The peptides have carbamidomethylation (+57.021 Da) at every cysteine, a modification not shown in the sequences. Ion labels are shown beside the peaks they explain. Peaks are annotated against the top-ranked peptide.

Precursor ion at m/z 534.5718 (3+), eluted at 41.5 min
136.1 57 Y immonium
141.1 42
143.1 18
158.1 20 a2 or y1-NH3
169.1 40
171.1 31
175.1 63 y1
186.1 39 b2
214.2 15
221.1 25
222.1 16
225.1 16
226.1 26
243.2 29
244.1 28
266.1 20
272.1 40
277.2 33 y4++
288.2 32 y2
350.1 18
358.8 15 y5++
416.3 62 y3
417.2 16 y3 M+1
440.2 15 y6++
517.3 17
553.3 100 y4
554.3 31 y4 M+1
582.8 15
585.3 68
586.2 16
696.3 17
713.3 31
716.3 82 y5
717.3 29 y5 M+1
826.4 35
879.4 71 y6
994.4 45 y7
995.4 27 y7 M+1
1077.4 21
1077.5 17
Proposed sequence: ANTSSM[Oxidation]DYYHQLR (secure)
Mods: oxidation on M6
Precursor mass error: -0.3 ppm
Explained intensity: 55%
Protein's organism: Escherichia coli
Neutral mass: 1600.694 Da
Order not fixed by the main ion series: A1-N2, T3-M6

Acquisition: Organism of origin: Escherichia coli. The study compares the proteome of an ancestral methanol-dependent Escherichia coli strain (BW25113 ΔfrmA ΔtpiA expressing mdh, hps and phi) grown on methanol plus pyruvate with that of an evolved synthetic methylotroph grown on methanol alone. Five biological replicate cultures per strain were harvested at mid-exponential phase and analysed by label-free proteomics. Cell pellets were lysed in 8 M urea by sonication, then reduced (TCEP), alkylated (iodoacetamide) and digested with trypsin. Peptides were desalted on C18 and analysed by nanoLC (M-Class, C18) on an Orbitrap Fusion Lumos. Recorded for this sample: material: cells. Protein digestion was performed with trypsin. For these measurements the instrument was Orbitrap Fusion Lumos. Fragments were measured at unit resolution, so match them within 0.5 m/z.